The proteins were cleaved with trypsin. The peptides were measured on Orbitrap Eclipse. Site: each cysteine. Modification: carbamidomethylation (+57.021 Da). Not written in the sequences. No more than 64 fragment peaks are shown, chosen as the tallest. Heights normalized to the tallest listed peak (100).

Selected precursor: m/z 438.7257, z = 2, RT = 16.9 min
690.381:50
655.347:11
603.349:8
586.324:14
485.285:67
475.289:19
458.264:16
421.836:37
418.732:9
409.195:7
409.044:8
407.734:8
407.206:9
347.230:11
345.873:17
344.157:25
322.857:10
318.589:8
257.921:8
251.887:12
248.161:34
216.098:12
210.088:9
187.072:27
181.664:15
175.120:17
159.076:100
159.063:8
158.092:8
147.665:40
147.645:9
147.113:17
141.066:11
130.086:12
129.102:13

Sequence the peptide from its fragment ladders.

At charge 2+, a precursor m/z of 438.7257 gives a neutral mass of 875.437 Da.

y ladder (C-terminus first), start = water + proton (19.018):
y1 147.113: +128.095 = K
y2 248.161: +101.048 = T
y3 347.230: +99.069 = V
y4 475.289: +128.059 = Q
y5 603.349: +128.060 = Q
y6 690.381: +87.032 = S
Taking the last y ion from MH+ leaves 186.06 = a mass that would fit W, or A + D, or E + G

What the steps support is [186.06 Da]SQQVTK; they leave the rest open.

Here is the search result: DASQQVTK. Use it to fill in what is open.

186.06: DA, 186.064 by calculation
The peptide's calculated mass is 875.435 Da.

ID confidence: 99%
Peak assignments:
y1-H2O	129.102
y1-NH3	130.086
y1	147.113
a2	159.076
b2	187.072
internal-SQ	216.098
y2	248.161
internal-SQQ	344.157
y3	347.230
y4-NH3	458.264
y4	475.289
y5-NH3	586.324
y5	603.349
y6	690.381